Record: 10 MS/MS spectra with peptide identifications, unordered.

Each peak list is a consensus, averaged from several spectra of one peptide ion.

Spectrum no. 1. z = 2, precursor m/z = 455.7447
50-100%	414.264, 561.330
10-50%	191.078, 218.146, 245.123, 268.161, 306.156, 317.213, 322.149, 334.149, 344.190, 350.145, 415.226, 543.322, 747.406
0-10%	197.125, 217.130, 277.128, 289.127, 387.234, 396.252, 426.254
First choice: YWFPVAK, very high
Marked peaks: 197.13 -> int PV, 217.13 -> int FP-CO, 218.15 -> y2, 245.12 -> int FP, 268.16 -> int PVA, 306.16 -> int WF-CO, 317.21 -> y3, 322.15 -> a2, 334.15 -> int WF, 344.19 -> int FPV, 350.15 -> b2, 396.25 -> y4-H2O, 414.26 -> y4, 415.23 -> int FPVA, 561.33 -> y5, 747.41 -> y6

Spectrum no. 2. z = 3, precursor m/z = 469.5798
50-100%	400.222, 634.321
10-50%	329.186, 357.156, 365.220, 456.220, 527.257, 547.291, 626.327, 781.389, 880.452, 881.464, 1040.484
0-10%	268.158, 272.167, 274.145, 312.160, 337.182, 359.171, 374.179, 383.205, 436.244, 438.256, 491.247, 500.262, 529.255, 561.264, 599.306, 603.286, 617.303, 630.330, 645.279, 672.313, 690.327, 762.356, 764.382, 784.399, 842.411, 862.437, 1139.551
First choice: VAPVC(cam)VFSFAGPR, very high
Marked peaks: 268.16 -> b3, 272.17 -> y2, 274.15 -> y5^2+, 312.16 -> y3-NH3, 329.19 -> y3, 357.16 -> int PVC(cam), 359.17 -> int VC(cam)V, 383.21 -> y4-NH3, 400.22 -> y4, 456.22 -> int PVC(cam)V, 527.26 -> b5, 547.29 -> y5, 561.26 -> y10-H2O^2+, 603.29 -> int PVC(cam)VF, 617.30 -> y6-NH3, 626.33 -> b6, 634.32 -> y6, 690.33 -> int PVC(cam)VFS, 781.39 -> y7, 842.41 -> b8-H2O, 862.44 -> y8-H2O, 880.45 -> y8, 881.46 -> y8 iso1, 1040.48 -> y9, 1139.55 -> y10

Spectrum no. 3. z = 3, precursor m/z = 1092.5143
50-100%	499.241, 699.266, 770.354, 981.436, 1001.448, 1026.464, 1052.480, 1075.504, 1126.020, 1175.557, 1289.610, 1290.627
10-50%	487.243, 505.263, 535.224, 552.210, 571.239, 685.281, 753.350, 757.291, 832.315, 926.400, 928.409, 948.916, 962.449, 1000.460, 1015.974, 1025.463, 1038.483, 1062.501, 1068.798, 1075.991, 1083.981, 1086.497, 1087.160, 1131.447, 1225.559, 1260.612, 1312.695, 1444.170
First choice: YLDC(cam)FGGIVTVSC(cam)GHC(cam)HPDIVNAVVEQTK, high
Marked peaks: 487.24 -> y4-H2O, 505.26 -> y4, 552.21 -> b4, 699.27 -> b5, 926.40 -> b8, 1000.46 -> y27^3+, 1025.46 -> b9, 1075.50 -> y19^2+, 1075.99 -> y19^2+ iso1, 1086.50 -> prec-H2O^3+, 1126.02 -> y20^2+, 1175.56 -> y21^2+, 1225.56 -> b11, 1260.61 -> y23^2+, 1312.70 -> y12

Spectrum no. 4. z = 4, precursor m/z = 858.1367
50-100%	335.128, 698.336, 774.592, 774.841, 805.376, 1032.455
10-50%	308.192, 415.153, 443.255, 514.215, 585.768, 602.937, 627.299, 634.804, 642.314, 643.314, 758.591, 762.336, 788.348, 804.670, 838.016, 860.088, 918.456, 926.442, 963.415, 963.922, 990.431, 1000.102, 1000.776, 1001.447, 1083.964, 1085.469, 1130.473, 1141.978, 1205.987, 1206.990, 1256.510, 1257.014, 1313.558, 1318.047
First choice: YGNPPIYITEN(deam)GMGDVDHGDLPM(ox)EVALDDHK, high
Marked peaks: 308.19 -> int PPI, 335.13 -> b3, 415.15 -> b4-NH3, 514.22 -> y4, 585.77 -> y10^2+, 602.94 -> y16^3+, 627.30 -> y5, 642.31 -> b6, 698.34 -> y6, 774.59 -> y28^4+, 774.84 -> y28^4+ iso1, 788.35 -> b7-NH3, 805.38 -> b7, 838.02 -> y23^3+, 918.46 -> b8, 926.44 -> y8, 1000.10 -> y27^3+, 1032.46 -> y28^3+, 1083.96 -> y20^2+, 1130.47 -> b21^2+, 1205.99 -> y22^2+, 1256.51 -> y23^2+, 1257.01 -> y23^2+ iso1

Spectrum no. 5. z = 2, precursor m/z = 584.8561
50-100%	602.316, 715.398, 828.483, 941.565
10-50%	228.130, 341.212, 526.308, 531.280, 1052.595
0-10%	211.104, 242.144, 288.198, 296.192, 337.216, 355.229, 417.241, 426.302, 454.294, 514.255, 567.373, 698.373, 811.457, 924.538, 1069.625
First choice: VQILLANEIR, very high
Marked peaks: 211.10 -> b2-NH3, 228.13 -> b2, 242.14 -> int QI, 288.20 -> y2, 341.21 -> b3, 355.23 -> int QIL, 417.24 -> y3, 426.30 -> a4, 454.29 -> b4, 514.26 -> y4-NH3, 526.31 -> y9-H2O^2+, 531.28 -> y4, 567.37 -> b5, 602.32 -> y5, 698.37 -> y6-NH3, 715.40 -> y6, 811.46 -> y7-NH3, 828.48 -> y7, 924.54 -> y8-NH3, 941.57 -> y8, 1052.60 -> y9-NH3, 1069.63 -> y9

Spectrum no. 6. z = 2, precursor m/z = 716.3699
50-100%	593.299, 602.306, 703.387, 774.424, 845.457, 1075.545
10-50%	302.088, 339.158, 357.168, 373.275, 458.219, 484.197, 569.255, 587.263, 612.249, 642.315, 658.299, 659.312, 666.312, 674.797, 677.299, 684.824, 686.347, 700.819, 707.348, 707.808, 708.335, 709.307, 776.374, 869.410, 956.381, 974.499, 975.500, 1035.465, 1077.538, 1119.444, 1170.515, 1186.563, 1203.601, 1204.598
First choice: VEQTEAANSEILK, very high
Marked peaks: 339.16 -> b3-H2O, 357.17 -> b3, 373.28 -> y3, 458.22 -> b4, 587.26 -> b5, 593.30 -> y11-H2O^2+, 602.31 -> y11^2+, 658.30 -> b6, 659.31 -> b6 iso1, 703.39 -> y6, 707.35 -> prec-H2O^2+, 774.42 -> y7, 845.46 -> y8, 974.50 -> y9, 975.50 -> y9 iso1, 1075.55 -> y10, 1186.56 -> y11-NH3, 1203.60 -> y11

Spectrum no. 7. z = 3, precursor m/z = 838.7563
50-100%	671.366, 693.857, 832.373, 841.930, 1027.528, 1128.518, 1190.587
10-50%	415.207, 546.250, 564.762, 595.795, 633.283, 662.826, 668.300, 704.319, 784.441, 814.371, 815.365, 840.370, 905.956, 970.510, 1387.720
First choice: VDVTMSAQPAQPVYGGELPEGLQK, high
Marked peaks: 415.21 -> b4, 546.25 -> b5, 595.80 -> y11^2+, 633.28 -> b6, 671.37 -> y6, 693.86 -> y13^2+, 704.32 -> b7, 784.44 -> y7, 814.37 -> b8-H2O, 832.37 -> b8, 841.93 -> y16^2+, 905.96 -> y17^2+, 970.51 -> y9, 1027.53 -> y10, 1128.52 -> b11, 1190.59 -> y11

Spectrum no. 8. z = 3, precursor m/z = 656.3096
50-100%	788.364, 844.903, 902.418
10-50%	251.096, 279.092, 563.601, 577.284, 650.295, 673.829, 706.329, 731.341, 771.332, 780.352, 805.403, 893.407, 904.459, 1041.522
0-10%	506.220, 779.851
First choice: YDINDAFSHVVETQGGSK, very high
Marked peaks: 251.10 -> a2, 279.09 -> b2, 506.22 -> b4, 563.60 -> y16^3+, 577.28 -> y6, 650.30 -> prec-H2O^3+, 673.83 -> y13^2+, 706.33 -> y7, 731.34 -> y14^2+, 779.85 -> y15-NH3^2+, 788.36 -> y15^2+, 805.40 -> y8, 844.90 -> y16^2+, 893.41 -> y17-H2O^2+, 902.42 -> y17^2+, 904.46 -> y9, 1041.52 -> y10

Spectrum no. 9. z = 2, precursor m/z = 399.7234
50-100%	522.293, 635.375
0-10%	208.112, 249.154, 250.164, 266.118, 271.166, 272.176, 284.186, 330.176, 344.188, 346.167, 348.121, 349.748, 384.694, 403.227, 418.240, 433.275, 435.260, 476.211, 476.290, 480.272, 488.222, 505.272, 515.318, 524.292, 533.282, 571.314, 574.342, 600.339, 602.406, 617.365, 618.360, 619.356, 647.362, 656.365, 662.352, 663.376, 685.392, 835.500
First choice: YLSFIGV, high
Marked peaks: 249.15 -> a2, 346.17 -> b3-H2O, 435.26 -> y4, 522.29 -> y5, 617.37 -> y6-H2O, 618.36 -> y6-H2O iso1, 619.36 -> y6-H2O iso2, 635.38 -> y6, 663.38 -> b6-H2O

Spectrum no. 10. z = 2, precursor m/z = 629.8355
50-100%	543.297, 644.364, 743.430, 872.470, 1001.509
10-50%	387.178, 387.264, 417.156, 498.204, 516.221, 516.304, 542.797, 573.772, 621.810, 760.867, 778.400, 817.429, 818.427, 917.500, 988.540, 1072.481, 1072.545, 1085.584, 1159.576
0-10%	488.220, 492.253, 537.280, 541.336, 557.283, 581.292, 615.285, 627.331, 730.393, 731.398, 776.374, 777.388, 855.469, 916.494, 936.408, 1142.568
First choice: VSAEEVQELVR, very high
Marked peaks: 387.18 -> b4, 387.26 -> y3, 417.16 -> int SAEE, 488.22 -> a5, 492.25 -> y8-H2O^2+, 516.22 -> b5, 516.30 -> y4, 615.29 -> b6, 627.33 -> y5-NH3, 644.36 -> y5, 743.43 -> y6, 872.47 -> y7, 1001.51 -> y8, 1072.55 -> y9, 1159.58 -> y10

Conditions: The specimen is from Zea mays. The spectra were recorded with CID fragmentation.